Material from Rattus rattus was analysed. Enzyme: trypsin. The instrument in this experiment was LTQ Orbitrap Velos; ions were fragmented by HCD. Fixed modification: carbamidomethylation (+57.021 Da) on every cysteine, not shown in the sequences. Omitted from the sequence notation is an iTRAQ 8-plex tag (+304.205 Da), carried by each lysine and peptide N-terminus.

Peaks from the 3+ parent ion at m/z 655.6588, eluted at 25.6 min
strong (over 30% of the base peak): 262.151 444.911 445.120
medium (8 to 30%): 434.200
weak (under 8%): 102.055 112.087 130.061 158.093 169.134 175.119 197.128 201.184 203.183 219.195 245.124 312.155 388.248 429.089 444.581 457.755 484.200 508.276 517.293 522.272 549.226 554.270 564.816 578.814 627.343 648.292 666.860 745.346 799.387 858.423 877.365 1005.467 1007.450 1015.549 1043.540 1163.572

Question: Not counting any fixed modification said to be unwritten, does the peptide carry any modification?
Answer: Yes, the peptide is modified: oxidation on M1.

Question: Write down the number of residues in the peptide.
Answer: It contains 15 residues.

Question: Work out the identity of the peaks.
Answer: Imm-E at 102.06, Imm-R-NH3 at 112.09, y1-NH3 at 158.09, y1 at 175.12, y2-NH3 at 245.12, y2 at 262.15, PVD internal at 312.16, y4 at 434.20, PVDGD internal at 484.20, b2-CH4SO at 517.29, y5 at 549.23, b7++ at 554.27, y6 at 648.29, y7 at 745.35, y8 at 858.42, b7-CH4SO at 1043.54

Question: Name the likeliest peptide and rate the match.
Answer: M(ox)ERGPSELPVDGDSR - confident

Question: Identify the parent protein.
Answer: GATA zinc finger domain containing 2A (Gatad2a, A0ABK0LDI1, Rattus norvegicus), residues 31 to 45.

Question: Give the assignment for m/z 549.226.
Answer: The ion observed at m/z 549.226 is y5. It represents the last 5 residues (DGDSR), charge 1+.

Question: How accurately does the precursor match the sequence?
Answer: The theoretical m/z is 655.6598, which gives an error of -1.5 ppm.

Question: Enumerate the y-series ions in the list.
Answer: y1, y2, y4, y5, y6, y7 and y8.